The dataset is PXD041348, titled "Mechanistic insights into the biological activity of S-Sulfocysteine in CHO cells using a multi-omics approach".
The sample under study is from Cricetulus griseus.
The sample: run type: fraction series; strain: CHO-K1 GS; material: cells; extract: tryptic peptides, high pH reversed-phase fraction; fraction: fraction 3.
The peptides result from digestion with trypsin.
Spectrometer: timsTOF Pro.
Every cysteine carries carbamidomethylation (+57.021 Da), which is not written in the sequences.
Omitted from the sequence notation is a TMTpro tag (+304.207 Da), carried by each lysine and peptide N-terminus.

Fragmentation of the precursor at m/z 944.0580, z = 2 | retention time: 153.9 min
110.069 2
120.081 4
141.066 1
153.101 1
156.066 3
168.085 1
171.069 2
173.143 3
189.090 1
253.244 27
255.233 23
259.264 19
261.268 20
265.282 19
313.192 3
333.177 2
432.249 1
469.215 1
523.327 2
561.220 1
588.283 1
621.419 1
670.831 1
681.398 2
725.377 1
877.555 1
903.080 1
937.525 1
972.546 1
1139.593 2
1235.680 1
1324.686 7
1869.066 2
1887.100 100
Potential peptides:
  FAASTVEEILAK (prob. 90%)
Modified residues: only the fixed ones
Elemental formula: C74[13C]14H145N15[15N]4O25
Error: +0.2 ppm
Bond coverage: 4 of 11
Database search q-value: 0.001
Ions assigned:
110.069 2 n/a
120.081 4 imm(F)
141.066 1 n/a
153.101 1 n/a
156.066 3 n/a
168.085 1 n/a
171.069 2 n/a
173.143 3 n/a
189.090 1 n/a
253.244 27 n/a
255.233 23 n/a
259.264 19 n/a
261.268 20 n/a
265.282 19 n/a
313.192 3 n/a
333.177 2 n/a
432.249 1 n/a
469.215 1 n/a
523.327 2 b2
561.220 1 n/a
588.283 1 n/a
621.419 1 n/a
670.831 1 n/a
681.398 2 b4
725.377 1 n/a
877.555 1 y5
903.080 1 n/a
937.525 1 n/a
972.546 1 n/a
1139.593 2 b8
1235.680 1 n/a
1324.686 7 n/a
1869.066 2 n/a
1887.100 100 precursor